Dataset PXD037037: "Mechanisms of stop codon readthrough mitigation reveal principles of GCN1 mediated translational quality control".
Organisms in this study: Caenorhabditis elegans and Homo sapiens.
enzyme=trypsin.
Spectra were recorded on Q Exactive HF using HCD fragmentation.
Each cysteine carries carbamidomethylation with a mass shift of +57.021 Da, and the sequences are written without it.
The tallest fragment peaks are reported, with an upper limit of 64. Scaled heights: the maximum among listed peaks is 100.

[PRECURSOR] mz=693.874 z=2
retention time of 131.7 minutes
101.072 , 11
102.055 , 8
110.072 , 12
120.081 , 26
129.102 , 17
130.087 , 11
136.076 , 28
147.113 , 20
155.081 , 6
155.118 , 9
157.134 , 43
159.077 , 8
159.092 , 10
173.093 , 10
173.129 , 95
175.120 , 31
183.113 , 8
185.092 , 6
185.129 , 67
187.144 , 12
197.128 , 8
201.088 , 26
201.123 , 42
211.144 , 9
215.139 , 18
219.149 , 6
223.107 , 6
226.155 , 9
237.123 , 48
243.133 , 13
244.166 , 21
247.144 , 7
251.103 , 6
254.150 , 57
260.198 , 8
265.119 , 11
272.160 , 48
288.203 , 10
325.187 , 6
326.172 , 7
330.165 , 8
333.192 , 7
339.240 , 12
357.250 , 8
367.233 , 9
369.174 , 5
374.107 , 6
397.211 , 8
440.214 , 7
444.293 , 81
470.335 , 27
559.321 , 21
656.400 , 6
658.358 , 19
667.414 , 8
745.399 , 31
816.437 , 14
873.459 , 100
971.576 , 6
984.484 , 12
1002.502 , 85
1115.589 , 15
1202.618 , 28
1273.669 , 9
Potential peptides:
#1 LASIEGAWDGVIR, 99%
Intensity explained: 66% | Cleavages seen: 10 of 12 | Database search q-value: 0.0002 | From protein: PH domain-containing protein (obr-3, Q8MPR9) | Protein positions: 530-542 | Organism: Caenorhabditis elegans | Order not shown by the fragments: L1-A2, G10-V11
Labelled peaks:
102.055: E immonium
157.134: a2
159.077: internal-AS
159.092: W immonium
173.129: internal-SI-CO
175.120: y1
183.113: internal-SI-H2O
185.129: b2
201.123: internal-SI
215.139: internal-IE-CO
243.133: internal-IE
244.166: a3
254.150: b3-H2O
272.160: b3
288.203: y2
330.165: internal-SIE
367.233: b4-H2O
444.293: y4
559.321: y5
745.399: y6
816.437: y7
873.459: y8
984.484: y9-H2O
1002.502: y9
1115.589: y10
1202.618: y11